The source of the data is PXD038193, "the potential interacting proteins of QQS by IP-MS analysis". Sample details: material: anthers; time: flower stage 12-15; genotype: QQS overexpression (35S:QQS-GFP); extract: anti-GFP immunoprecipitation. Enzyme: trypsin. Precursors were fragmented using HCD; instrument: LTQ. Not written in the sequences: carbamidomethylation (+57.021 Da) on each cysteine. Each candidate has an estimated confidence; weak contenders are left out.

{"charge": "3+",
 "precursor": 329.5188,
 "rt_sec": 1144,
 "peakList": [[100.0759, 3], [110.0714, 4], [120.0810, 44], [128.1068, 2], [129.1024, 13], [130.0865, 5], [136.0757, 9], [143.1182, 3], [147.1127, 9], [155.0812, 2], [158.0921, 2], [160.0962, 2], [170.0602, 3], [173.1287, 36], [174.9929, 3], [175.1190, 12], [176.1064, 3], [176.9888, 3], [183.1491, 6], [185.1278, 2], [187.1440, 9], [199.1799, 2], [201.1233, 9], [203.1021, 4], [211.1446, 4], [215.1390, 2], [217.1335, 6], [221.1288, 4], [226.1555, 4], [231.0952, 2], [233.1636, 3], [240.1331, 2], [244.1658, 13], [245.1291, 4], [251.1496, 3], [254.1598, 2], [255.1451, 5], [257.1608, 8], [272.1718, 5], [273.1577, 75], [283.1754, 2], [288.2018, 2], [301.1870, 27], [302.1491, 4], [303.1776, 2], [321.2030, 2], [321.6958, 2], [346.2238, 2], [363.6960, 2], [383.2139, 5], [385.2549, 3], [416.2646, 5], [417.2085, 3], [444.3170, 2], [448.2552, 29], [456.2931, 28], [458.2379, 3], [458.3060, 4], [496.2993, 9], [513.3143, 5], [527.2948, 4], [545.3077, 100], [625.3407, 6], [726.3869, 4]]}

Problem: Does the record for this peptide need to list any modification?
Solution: No, none to report.

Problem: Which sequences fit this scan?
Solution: IFTELAHR (98%)

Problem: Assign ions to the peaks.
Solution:
110.0714  imm H
120.0810  imm F
158.0921  y1-NH3
175.1190  y1
233.1636  a2
363.6960  y6 2+
383.2139  y3
496.2993  y4
625.3407  y5
726.3869  y6

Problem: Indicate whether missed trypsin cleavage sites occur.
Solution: None were missed.

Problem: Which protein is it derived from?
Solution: (thale cress) hypothetical protein (AT9943_LOCUS23059, A0A7G2FMT4), residues 81 to 88 (other genes whose proteins hold it: 8).

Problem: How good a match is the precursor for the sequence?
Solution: Expected m/z 329.5188; deviation +0.1 ppm.